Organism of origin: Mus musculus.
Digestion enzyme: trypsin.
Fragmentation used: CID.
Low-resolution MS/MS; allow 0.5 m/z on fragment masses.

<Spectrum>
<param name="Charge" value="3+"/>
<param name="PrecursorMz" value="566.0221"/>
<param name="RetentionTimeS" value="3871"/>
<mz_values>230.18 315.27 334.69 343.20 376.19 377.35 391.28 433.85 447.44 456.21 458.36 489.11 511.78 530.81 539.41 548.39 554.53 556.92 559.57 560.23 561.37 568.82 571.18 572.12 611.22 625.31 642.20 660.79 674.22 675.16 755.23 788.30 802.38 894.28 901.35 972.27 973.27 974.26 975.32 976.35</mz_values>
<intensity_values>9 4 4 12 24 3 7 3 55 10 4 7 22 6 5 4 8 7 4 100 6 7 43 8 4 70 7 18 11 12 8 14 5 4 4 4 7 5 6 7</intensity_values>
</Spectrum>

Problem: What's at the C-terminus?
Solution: That is lysine (K).

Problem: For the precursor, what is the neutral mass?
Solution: Evaluating 3 × (m/z − 1.00728) gives 1695.044 Da.

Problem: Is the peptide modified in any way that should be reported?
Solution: Yes, it has a TMT 6/10/11-plex tag on the N-terminus and a TMT 6/10/11-plex tag on K11.

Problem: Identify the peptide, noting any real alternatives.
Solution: (+229.16)-SIHTLLQNLAK(+229.16)
ID confidence: 99%

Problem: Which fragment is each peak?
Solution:
* 625.31 = b9^2+
* 447.44 = y2 or b6^2+
* 376.19 = y1
* 511.78 = b7^2+
* 660.79 = b10^2+
* 674.22 = y4
* 568.82 = b8^2+
* 391.28 = b5^2+
* 802.38 = y5
* 894.28 = b6
* 458.36 = y6^2+
* 334.69 = b4^2+
* 377.35 = y1 13C